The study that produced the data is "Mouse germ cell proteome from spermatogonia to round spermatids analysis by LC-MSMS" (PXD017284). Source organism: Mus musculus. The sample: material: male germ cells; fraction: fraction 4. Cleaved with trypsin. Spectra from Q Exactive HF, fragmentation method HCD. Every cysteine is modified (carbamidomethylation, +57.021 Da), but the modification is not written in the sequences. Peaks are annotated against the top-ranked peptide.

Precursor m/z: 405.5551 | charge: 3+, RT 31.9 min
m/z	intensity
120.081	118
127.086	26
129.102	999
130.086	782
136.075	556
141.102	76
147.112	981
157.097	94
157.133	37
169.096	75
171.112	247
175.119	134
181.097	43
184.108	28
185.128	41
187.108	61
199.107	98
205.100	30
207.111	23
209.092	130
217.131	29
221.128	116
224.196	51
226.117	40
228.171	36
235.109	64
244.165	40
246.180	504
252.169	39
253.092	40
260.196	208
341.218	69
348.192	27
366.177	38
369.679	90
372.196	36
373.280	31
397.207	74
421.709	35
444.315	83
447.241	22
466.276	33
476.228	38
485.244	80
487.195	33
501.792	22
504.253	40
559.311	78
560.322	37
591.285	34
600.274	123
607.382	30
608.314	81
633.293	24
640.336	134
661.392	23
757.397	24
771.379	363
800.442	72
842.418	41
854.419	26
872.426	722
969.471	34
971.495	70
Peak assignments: [(147.112, "y1 +K"), (246.180, "y2 +V"), (199.107, "b2 +PT"), (969.471, "b9"), (485.244, "b9 2+"), (129.102, "y1-H2O"), (130.086, "y1-NH3"), (228.171, "y2-H2O"), (181.097, "b2-H2O"), (171.112, "a2"), (397.207, "int. PALD"), (476.228, "int. TMSR")]
Assignment: PTMSRPALDVK, highly likely
Modifications: none | Molecular formula: C52H91N15O16S | Mass error: -4.5 ppm | Backbone bonds with an ion: 3 of 10 | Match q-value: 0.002 | From protein: Cbp/p300-interacting transactivator 1 (Cited1, P97769) | Protein positions: 2-12 | Observed mass: 1213.643 Da